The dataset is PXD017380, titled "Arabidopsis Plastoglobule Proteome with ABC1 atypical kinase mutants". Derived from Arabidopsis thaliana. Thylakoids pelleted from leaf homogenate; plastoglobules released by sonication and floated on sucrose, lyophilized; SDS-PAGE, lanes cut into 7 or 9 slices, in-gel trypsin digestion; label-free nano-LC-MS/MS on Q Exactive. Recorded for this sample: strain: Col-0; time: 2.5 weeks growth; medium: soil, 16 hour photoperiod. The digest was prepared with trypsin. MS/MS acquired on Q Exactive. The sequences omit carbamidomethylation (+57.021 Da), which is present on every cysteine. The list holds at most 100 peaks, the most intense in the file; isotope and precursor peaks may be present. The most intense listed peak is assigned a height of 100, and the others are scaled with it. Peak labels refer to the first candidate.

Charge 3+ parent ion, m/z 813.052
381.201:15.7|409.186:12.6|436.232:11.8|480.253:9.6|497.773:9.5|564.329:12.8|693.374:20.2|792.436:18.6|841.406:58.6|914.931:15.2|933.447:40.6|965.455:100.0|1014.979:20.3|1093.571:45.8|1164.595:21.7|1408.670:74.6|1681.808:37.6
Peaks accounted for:
  436.232 y3
  564.329 y4
  693.374 y5
  792.436 y6
  1093.571 y9
  1164.595 y10
  1408.670 y12
  1681.808 y15
  841.406 y15(2+)
  914.931 y16(2+)
  965.455 y17(2+)
  1014.979 y18(2+)
  409.186 b4
  933.447 y17-CH4SO(2+)
Rank 1: GFGFVTM(+15.99)SSVDEAETAVEKFNR
How sure: confident, 99%
Modified residues: oxidation on M7
Elemental formula: C106H161N27O37S
Monoisotopic mass: 2436.1267 Da
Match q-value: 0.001
Precursor neutral mass: 2436.134 Da
Order not fixed by the main ion series: G1-F4, S8-V10, D11-E12, E14-A16, F20-R22